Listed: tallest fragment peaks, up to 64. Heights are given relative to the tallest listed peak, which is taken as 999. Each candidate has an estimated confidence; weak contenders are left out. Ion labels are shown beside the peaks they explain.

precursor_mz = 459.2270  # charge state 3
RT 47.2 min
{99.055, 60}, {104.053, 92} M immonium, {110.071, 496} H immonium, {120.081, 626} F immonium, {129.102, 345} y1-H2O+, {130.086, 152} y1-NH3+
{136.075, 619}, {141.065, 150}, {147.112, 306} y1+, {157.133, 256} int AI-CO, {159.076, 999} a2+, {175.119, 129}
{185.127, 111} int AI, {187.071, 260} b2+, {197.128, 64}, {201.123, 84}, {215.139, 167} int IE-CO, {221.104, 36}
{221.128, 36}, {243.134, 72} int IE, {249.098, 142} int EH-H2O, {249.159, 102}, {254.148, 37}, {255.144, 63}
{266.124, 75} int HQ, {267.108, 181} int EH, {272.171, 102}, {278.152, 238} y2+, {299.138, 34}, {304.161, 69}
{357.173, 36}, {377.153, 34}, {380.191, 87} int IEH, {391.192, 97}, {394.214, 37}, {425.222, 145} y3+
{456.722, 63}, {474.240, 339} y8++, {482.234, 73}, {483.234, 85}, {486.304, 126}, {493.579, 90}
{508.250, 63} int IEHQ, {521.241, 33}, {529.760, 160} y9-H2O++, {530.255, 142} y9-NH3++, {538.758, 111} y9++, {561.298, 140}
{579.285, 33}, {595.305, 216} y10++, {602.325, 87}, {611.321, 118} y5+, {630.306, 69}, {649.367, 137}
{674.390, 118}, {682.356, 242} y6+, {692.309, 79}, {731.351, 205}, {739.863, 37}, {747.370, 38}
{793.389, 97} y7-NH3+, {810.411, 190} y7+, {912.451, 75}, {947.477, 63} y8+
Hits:
1. DAIEHQASVFMK [99%]
Chemical formula: C60H94N16O19S | Error: -0.7 ppm | Backbone bonds with an ion: 9 of 11 | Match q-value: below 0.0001 | Protein match: Eukaryotic translation initiation factor 3 subunit L (100114220, A0A7M7G384) | Taxon: Nasonia vitripennis | Residues the ladder does not order: D1-A2, S8-V9

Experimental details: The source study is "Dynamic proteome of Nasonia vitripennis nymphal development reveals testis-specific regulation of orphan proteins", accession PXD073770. Organism: Nasonia vitripennis. Enzyme used for proteolysis: trypsin. Acquisition instrument: Q Exactive HF.